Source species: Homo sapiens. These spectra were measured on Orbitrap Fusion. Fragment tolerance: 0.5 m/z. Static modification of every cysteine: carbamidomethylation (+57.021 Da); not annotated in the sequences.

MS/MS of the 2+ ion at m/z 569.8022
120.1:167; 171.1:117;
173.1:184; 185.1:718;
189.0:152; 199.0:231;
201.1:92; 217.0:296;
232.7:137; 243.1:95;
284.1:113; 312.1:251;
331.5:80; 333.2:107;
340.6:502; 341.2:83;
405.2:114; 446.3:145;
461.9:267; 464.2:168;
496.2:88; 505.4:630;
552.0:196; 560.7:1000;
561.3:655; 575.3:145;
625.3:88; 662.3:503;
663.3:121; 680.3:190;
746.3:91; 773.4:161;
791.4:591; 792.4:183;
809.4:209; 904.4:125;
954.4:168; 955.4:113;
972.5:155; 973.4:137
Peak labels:
y1+ 185.1
y3+ 464.2
y5+ 680.3
y5++ 340.6
y6+ 809.4
y6++ 405.2
y7++ 461.9
y8++ 505.4
b2+ 217.0
b8+ 954.4
y2-H2O+ 333.2
y3-H2O+ 446.3
y4-H2O+ 575.3
y5-H2O++ 331.5
b2-H2O+ 199.0
b3-H2O+ 312.1
a2+ 189.0
parent-H2O++ 560.7
b8+ M+1 955.4
Best candidate: ESIESEIR(+10.01)R(+10.01) [very strong]
Mods: a heavy SILAC label on R8 and a heavy SILAC label on R9
Elemental formula: C33[13C]12H79N7[15N]8O18
Mass error: +0.5 ppm
Bonds covered: 6 of 8
Protein: Transitional endoplasmic reticulum ATPase (VCP, P55072)
Residues: 701-709
Order not shown by the fragments: S5-E6, I7-R8